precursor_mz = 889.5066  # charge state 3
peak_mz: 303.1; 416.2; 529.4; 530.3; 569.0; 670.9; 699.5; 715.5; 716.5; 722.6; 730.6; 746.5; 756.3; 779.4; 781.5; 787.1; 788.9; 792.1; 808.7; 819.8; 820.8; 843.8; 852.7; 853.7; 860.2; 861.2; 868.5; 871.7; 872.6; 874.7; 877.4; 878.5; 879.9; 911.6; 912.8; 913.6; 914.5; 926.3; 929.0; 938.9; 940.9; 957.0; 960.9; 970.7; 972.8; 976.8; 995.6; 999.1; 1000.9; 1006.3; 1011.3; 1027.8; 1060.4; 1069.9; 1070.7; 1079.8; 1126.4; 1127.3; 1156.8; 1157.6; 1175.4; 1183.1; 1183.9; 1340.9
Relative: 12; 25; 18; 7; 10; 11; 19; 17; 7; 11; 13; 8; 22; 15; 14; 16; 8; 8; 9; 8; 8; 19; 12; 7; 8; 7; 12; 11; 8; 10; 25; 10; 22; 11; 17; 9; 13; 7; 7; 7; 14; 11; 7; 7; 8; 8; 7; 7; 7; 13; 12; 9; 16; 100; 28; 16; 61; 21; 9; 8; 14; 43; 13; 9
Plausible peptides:
1. [+304.2071]-SYIIAGGLGGFGLELAQWLIQR: firm
Chemical formula: C119[13C]7H197N29[15N]2O32
Monoisotopic mass: 2665.4916 Da
Precursor mass error: +2.4 ppm
Protein: Fatty acid synthase (FASN, P49327)
Protein's organism: Homo sapiens
Measured neutral mass: 2665.498 Da
Residues whose order the peaks leave open: S1-I4, G7-L8, G9-F11, L13-L15, Q21-R22
Fragment ions: 1069.9 -> b18++; 1126.4 -> b19++; 1183.1 -> b20++; 416.2 -> y3; 879.9 -> y16++; 699.5 -> b12++; 529.4 -> y4; 715.5 -> y5; 912.8 -> b16++; 1079.8 -> b8; 781.5 -> b4; 914.5 -> y7; 303.1 -> y2; 852.7 -> b5; 670.9 -> b11++; 1340.9 -> b11; 976.8 -> b17++; 716.5 -> y5 isotope; 853.7 -> b5 isotope; 530.3 -> y4 isotope

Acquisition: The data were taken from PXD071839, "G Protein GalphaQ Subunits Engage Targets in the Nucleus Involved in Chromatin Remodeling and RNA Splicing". This sample is of Homo sapiens origin. Sample conditions: strain: HEK293A; material: cells; extract: streptavidin pulldown of biotinylated proteins; multiplexed conditions: Galphaq(Q209L)-TurboID, Galphaq(wild type)-TurboID, TurboID-CaaX control. Protease: trypsin. Instrument and fragmentation method: Orbitrap Fusion, CID. Expect fragment mass errors of up to 0.5 m/z.